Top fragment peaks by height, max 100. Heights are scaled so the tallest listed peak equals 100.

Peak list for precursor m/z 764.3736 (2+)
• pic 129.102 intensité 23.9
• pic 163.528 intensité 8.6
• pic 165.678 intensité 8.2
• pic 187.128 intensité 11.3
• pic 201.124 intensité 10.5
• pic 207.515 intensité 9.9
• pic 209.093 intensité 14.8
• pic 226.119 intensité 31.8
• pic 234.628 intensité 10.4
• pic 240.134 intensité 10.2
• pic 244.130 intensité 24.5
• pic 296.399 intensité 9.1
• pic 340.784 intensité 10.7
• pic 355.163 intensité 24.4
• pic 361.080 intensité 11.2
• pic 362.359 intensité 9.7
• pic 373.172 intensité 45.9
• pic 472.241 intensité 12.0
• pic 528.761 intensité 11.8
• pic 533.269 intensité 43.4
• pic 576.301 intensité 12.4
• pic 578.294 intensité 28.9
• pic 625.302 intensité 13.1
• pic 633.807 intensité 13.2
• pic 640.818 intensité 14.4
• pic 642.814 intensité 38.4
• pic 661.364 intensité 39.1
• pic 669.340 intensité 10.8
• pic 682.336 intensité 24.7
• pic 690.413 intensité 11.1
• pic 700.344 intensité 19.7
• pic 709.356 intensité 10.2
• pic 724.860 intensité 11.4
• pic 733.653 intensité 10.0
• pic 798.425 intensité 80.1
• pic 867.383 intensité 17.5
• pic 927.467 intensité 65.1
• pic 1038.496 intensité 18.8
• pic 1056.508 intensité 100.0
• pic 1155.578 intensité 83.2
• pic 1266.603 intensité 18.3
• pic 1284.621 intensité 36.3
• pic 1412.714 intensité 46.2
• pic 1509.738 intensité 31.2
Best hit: DKEVEEHKRETQ [99%]
Modified residues: none | Chemical formula: C62H102N20O25 | Theoretical neutral mass: 1526.7325 Da | Mass error: +0.1 ppm | Explained intensity: 76% | Bond coverage: 10 of 11 | Protein: Small ribosomal subunit protein uS15m (mrps-15, Q9NAP9) | Taxon: Caenorhabditis elegans | Measured neutral mass: 1526.733 Da
Ion assignments:
1056.508	y8
1155.578	y9
798.425	y6
927.467	y7
1412.714	y11
373.172	b3
533.269	y4
661.364	y5
642.814	y10++
1284.621	y10
226.119	b2-H2O
578.294	y9++
682.336	b11-H2O++
244.130	b2
355.163	b3-H2O
1038.496	y8-H2O
1266.603	y10-H2O
867.383	b7
640.818	b10++
633.807	y10-H2O++
576.301	b9++
472.241	b4
528.761	y8++

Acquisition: Sample organism: Caenorhabditis elegans. Experimental condition: strain: syp-4::ha(ie29); gfp::cosa-1(meIs8); genotype: HA-tagged SYP-4, GFP-tagged COSA-1; material: meiotic nuclei from germline; time: young adult (48 hours after L1); medium: peptone-enriched nematode growth medium with E. coli OP50; treatment: bait: anti-HA antibody (SYP-4::HA); extract: anti-HA immunoprecipitation, in-gel digestion. For digestion, chymotrypsin was used.